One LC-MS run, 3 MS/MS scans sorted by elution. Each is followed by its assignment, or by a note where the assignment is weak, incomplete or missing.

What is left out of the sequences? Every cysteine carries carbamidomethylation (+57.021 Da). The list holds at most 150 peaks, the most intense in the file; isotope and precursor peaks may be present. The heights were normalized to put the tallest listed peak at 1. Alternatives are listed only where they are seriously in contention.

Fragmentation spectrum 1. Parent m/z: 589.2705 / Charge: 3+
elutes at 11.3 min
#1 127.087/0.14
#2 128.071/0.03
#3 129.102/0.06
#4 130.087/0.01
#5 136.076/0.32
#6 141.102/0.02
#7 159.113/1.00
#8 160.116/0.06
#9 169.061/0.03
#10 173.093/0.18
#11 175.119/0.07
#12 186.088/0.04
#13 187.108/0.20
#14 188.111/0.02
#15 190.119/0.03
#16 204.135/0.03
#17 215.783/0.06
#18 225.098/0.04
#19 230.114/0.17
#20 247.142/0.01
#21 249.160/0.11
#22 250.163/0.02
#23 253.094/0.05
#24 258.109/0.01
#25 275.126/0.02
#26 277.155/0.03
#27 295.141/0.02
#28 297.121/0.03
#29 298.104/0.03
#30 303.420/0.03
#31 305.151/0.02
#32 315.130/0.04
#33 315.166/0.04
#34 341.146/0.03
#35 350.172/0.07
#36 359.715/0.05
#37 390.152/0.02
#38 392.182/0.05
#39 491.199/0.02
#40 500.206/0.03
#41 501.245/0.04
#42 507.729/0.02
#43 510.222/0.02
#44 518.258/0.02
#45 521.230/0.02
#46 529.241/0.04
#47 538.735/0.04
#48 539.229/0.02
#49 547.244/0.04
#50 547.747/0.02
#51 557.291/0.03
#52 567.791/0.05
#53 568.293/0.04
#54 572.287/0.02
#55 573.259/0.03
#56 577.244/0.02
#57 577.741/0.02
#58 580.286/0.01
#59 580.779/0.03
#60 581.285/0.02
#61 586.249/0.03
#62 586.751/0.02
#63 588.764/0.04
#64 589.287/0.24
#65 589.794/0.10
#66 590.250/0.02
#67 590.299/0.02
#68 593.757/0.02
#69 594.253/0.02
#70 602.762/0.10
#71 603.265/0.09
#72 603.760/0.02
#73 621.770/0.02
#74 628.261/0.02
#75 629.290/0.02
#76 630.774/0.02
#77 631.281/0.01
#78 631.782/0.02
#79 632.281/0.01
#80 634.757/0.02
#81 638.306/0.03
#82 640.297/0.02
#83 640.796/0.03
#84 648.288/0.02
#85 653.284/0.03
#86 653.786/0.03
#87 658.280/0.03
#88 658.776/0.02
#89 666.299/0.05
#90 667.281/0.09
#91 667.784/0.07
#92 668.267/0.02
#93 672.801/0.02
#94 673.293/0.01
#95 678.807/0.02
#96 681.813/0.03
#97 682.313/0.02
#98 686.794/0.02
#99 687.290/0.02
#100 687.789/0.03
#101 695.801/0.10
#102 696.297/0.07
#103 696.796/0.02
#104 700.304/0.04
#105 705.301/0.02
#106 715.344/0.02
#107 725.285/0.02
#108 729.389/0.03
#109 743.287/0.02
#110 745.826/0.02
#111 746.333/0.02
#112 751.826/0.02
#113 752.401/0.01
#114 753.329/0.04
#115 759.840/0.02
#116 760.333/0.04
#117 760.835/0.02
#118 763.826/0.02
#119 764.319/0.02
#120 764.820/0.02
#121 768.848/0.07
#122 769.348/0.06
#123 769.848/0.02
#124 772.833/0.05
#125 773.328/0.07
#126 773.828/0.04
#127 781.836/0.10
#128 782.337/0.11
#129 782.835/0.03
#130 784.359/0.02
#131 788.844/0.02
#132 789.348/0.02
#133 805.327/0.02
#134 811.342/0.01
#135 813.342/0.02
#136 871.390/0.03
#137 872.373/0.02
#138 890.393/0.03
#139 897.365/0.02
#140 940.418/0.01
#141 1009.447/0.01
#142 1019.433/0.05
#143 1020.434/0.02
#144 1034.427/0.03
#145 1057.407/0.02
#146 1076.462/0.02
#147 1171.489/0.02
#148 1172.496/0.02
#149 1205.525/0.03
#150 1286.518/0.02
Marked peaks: 204.135 y2, 518.258 y5, 784.359 y7, 871.390 y8, 573.259 y10²⁺, 630.774 y11²⁺, 768.848 y13²⁺, 230.114 b2, 653.284 b11²⁺, 781.836 b13²⁺, 129.102 y1-H2O, 130.087 y1-NH3, 187.108 y2-NH3, 315.166 y3-H2O, 629.290 y6-H2O, 621.770 y11-H2O²⁺, 678.807 y12-NH3²⁺, 759.840 y13-H2O²⁺, 760.333 y13-NH3²⁺, 772.833 b13-H2O²⁺, 773.328 b13-NH3²⁺, 297.121 internal EGQ-H2O, 315.130 internal EGQ, 390.152 internal DHH, 392.182 internal YID, 491.199 internal HSHE, 529.241 internal YIDH, 136.076 imm(Y), 188.111 y2-NH3 M+1, 631.281 y11²⁺ M+1, 653.786 b11²⁺ M+1, 760.835 y13-NH3²⁺ M+1, 769.348 y13²⁺ M+1, 769.848 y13²⁺ M+2, 773.828 b13-NH3²⁺ M+1, 782.337 b13²⁺ M+1, 782.835 b13²⁺ M+2
Interpretation: (+43.01)-SVYIDHHSHEGQEGK (prob. 70%)

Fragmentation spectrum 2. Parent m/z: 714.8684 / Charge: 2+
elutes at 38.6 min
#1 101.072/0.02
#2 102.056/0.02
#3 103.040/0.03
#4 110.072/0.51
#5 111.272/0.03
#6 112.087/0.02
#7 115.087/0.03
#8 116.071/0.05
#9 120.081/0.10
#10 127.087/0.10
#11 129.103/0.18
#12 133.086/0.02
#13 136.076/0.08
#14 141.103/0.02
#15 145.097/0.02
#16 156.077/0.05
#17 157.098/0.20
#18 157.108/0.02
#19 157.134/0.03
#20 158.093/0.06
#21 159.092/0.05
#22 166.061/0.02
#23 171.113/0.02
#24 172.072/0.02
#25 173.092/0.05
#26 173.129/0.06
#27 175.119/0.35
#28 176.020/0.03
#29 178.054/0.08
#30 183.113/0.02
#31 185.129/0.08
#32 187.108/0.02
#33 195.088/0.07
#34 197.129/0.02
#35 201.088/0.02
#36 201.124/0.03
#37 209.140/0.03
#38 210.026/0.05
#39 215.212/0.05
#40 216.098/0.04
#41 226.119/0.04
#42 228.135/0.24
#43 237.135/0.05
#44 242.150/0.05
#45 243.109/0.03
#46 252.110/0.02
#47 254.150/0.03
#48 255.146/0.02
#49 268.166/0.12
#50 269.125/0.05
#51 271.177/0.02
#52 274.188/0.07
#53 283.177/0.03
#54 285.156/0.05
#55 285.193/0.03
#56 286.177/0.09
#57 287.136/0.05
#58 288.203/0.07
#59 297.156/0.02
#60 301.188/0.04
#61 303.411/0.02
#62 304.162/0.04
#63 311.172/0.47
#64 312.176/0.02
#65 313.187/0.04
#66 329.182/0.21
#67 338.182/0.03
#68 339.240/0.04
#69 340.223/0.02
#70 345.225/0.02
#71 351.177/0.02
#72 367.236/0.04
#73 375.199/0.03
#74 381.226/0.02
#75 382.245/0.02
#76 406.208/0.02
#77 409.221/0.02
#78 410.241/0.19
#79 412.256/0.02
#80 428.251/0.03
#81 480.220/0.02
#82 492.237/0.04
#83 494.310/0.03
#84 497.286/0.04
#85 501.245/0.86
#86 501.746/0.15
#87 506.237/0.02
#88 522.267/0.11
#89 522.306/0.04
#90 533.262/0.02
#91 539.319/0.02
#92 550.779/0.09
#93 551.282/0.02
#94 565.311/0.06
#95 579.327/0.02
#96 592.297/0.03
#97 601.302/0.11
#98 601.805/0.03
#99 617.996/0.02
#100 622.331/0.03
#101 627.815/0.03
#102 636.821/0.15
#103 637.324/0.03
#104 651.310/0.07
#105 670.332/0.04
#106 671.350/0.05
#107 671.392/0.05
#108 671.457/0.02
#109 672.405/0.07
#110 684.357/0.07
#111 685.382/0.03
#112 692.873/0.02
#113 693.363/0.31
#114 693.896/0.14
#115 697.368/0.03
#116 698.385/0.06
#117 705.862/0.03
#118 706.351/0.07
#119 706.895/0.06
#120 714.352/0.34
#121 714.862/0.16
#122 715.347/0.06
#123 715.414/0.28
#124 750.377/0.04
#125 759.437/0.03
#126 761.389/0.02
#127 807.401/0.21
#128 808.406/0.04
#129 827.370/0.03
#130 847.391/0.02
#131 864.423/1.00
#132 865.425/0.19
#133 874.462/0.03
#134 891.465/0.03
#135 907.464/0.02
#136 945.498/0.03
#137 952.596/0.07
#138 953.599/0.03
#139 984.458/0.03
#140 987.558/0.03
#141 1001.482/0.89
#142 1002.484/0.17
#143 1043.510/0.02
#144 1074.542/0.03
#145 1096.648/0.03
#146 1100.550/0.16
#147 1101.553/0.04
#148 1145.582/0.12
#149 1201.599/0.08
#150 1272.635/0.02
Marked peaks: 175.119 y1, 304.162 y2, 375.199 y3, 522.267 y4, 651.310 y5, 750.377 y6, 807.401 y7, 864.423 y8, 1001.482 y9, 501.245 y9²⁺, 1100.550 y10, 550.779 y10²⁺, 1201.599 y11, 601.302 y11²⁺, 1272.635 y12, 636.821 y12²⁺, 157.098 b1, 228.135 b2, 329.182 b3, 428.251 b4, 565.311 b5, 622.331 b6, 907.464 b9, 627.815 b12²⁺, 157.108 y1-H2O, 158.093 y1-NH3, 287.136 y2-NH3, 847.391 y8-NH3, 984.458 y9-NH3, 492.237 y9-H2O²⁺, 592.297 y11-H2O²⁺, 311.172 b3-H2O, 410.241 b4-H2O, 129.103 a1, 301.188 a3, 705.862 precursor-H2O²⁺, 706.351 precursor-NH3²⁺, 714.862 precursor²⁺, 145.097 internal AT-CO, 173.092 internal AT, 173.129 internal TV-CO, 183.113 internal TV-H2O, 195.088 internal HG, 201.088 internal AE, 201.124 internal TV, 209.140 internal VH-CO, 237.135 internal VH, 252.110 internal HGG, 338.182 internal TVH, 351.177 internal VHGG, 409.221 internal ATVH, 102.056 imm(E), 110.072 imm(H), 112.087 imm(R-NH3), 120.081 imm(F), 312.176 b3-H2O M+1, 501.746 y9²⁺ M+1, 551.282 y10²⁺ M+1, 601.805 y11²⁺ M+1, 637.324 y12²⁺ M+1, 808.406 y7 M+1, 865.425 y8 M+1, 1002.484 y9 M+1, 1101.553 y10 M+1
Interpretation: (+43.01)-LATVHGGVEFAER (prob. 90%)
Backbone bonds with an ion: 12 of 12
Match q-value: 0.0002
Order taken from the database: none

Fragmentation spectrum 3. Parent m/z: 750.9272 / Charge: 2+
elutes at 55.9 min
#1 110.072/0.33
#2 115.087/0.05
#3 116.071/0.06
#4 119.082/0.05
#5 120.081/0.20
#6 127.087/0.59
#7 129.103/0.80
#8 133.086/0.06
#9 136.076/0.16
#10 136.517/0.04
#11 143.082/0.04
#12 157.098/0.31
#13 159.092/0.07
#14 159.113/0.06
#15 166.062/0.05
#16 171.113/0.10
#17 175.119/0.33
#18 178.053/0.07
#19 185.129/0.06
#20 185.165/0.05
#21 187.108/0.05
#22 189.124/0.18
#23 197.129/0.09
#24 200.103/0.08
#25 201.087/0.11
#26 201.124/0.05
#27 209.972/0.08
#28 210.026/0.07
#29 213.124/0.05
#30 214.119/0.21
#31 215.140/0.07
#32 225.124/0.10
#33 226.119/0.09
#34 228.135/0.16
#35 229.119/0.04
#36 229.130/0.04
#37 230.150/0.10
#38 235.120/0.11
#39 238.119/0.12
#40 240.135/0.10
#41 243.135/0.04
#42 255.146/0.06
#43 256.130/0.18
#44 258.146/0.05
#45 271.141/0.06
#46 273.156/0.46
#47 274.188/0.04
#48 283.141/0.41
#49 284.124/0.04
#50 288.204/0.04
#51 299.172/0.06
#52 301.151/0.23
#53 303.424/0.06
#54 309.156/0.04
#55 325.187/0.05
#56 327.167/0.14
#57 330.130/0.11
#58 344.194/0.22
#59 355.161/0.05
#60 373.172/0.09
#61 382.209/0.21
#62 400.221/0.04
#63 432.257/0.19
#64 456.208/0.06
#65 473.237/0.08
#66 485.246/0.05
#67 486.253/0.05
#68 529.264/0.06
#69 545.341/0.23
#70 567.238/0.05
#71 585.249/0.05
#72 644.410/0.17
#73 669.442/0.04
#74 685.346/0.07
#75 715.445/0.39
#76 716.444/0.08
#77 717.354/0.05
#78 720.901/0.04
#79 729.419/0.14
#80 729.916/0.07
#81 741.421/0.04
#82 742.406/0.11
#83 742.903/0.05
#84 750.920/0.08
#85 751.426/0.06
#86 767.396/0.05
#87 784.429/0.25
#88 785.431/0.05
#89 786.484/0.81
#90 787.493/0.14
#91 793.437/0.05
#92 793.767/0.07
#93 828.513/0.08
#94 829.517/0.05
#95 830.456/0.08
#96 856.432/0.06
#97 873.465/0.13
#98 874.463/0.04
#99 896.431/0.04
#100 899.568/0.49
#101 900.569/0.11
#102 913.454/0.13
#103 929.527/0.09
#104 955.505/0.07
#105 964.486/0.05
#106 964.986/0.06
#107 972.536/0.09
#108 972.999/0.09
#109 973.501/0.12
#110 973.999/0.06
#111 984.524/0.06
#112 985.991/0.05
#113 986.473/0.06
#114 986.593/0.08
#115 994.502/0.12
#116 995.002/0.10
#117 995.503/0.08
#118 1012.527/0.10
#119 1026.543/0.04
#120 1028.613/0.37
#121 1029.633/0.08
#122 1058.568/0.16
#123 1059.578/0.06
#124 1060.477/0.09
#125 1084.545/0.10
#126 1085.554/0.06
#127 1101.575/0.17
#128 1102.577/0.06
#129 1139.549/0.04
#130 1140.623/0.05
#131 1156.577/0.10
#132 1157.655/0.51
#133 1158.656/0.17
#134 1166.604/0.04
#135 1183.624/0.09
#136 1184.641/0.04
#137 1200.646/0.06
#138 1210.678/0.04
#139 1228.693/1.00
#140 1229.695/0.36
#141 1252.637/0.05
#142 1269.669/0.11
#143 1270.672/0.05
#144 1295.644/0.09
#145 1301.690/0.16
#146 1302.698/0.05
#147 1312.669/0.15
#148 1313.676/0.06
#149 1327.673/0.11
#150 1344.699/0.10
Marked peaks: 175.119 y1, 274.188 y2, 432.257 y4, 545.341 y5, 644.410 y6, 715.445 y7, 786.484 y8, 899.568 y9, 1028.613 y10, 1157.655 y11, 1228.693 y12, 273.156 b2, 344.194 b3, 473.237 b4, 1140.623 y11-NH3, 1210.678 y12-H2O, 255.146 b2-H2O, 256.130 b2-NH3, 327.167 b3-NH3, 456.208 b4-NH3, 585.249 b5-NH3, 742.406 precursor-NH3²⁺, 750.920 precursor²⁺, 240.135 internal GTV-H2O, 258.146 internal GTV, 330.130 internal AEE, 716.444 y7 M+1, 742.903 precursor-NH3²⁺ M+1, 751.426 precursor²⁺ M+1, 787.493 y8 M+1, 900.569 y9 M+1, 1158.656 y11 M+1, 1229.695 y12 M+1
Interpretation: TK(+43.01)AEEIAAVLGTVR (prob. 80%); (+43.01)-TKAEEIAAVLGTVR (prob. 10%)
The fragments leave the site open.

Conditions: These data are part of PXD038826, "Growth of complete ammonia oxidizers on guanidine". Species: Candidatus Nitrospira inopinata. Digestion enzyme: trypsin. These are HCD spectra acquired on Q Exactive HF.